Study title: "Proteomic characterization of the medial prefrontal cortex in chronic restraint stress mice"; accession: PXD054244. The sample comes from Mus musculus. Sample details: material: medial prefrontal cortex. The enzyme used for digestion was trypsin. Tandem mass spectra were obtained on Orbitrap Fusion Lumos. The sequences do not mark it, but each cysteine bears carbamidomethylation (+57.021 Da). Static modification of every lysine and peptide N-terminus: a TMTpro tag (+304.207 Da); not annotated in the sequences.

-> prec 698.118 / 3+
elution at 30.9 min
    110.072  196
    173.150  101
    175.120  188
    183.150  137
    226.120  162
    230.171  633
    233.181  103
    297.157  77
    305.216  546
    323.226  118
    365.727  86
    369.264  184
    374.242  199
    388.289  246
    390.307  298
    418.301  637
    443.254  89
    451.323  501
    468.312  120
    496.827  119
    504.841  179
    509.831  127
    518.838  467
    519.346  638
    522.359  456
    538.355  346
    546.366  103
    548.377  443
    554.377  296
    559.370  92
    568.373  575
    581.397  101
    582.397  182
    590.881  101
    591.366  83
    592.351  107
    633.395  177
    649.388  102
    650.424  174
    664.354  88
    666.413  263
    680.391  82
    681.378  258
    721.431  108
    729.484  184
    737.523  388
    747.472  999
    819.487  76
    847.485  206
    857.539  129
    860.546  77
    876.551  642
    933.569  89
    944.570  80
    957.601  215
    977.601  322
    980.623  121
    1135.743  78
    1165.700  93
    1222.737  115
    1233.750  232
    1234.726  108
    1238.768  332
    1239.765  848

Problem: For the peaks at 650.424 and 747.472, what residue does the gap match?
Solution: The spacing of 97.048 matches proline (P), whose residue mass is 97.053.

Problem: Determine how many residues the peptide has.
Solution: 11 residues.

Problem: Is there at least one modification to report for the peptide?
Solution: None to report.

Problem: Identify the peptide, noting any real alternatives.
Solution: KPTTVPLPQAK (prob. 99%)

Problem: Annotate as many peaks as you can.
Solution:
internal PQA: 297.16
tag ion: 305.22
y4-NH3 2+: 365.73
b1 2+: 369.26
y4 2+: 374.24
y1: 451.32
b3 2+: 468.31
b4-H2O 2+: 509.83
b4 2+: 518.84
y2: 522.36
b5-H2O 2+: 559.37
b5 2+: 568.37
y3-NH3: 633.40
y3: 650.42
b1: 737.52
y4: 747.47
y5: 860.55
y6: 957.60
b5: 1135.74
Likely interfering peptide: ITPIQSK (2+, m/z 697.95): b2 519.35, y2 538.36, y3 666.41, b4 729.48, y5 876.55, y6 977.60